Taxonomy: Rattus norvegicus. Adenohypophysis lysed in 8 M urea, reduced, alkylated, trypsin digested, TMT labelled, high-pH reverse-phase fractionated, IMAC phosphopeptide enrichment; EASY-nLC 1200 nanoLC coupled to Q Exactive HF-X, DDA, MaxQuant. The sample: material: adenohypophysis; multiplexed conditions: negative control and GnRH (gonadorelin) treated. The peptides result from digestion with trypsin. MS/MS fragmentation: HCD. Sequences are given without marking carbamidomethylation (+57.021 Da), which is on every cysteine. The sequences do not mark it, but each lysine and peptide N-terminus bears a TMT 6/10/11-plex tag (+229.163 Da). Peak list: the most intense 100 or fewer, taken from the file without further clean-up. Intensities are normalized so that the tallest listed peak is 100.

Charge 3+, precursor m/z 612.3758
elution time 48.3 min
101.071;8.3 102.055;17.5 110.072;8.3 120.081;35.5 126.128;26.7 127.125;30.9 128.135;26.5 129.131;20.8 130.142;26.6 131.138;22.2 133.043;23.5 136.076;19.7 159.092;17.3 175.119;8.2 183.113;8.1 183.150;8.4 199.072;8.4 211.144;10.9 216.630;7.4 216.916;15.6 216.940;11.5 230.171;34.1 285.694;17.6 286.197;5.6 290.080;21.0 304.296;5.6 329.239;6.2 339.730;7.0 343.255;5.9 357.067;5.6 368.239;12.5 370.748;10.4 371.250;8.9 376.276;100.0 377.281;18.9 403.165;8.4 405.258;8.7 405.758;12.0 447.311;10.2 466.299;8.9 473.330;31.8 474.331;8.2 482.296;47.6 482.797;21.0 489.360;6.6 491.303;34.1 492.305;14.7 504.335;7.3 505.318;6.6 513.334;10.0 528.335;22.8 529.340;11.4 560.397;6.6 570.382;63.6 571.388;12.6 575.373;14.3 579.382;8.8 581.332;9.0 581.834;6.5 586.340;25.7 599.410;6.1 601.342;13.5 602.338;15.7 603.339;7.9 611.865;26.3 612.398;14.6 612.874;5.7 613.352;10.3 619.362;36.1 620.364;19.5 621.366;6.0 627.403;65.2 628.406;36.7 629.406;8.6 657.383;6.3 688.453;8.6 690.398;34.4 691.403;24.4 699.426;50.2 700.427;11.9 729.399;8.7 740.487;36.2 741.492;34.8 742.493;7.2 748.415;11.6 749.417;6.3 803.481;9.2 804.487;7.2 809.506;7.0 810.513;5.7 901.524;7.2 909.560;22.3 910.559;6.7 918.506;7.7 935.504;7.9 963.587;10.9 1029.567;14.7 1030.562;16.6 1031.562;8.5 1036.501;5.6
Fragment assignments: 376.276 is y1 +K | 473.330 is y2 +P | 570.382 is y3 +P | 285.694 is y3++ | 586.340 is b3 +EVQ | 699.426 is b4 +L | 909.560 is b6 +PL | 101.071 is immonium Q | 102.055 is immonium E | 230.171 is cleaved tag | 126.128 is reporter ion | 127.125 is reporter ion | 128.135 is reporter ion | 129.131 is reporter ion | 130.142 is reporter ion | 131.138 is reporter ion | 286.197 is y3++ isotope | 377.281 is y1 isotope | 474.331 is y2 isotope | 571.388 is y3 isotope | 700.427 is b4 isotope | 910.559 is b6 isotope
Likeliest peptide: EVQLPLLQDPPK
Match probability: 99%
Next best: none
Mods: only the fixed ones
Calculated mass: 1834.0970 Da
Explained intensity: 35%
Cleavages seen: 6 of 11
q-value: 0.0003
Source protein: Zinc finger protein 512B (Zfp512b, A0A8I6AJD9)
Taxon: Rattus norvegicus
Residues the ladder does not order: E1-Q3, P5-L6, L7-D9
Likely also present: VAAGVLCELAQDK [z=3] - 491.303 is y2 | 528.335 is b4 | 619.362 is y3 | 627.403 is b5 | 690.398 is y4 | 740.487 is b6 | 803.481 is y5 | 1029.567 is b8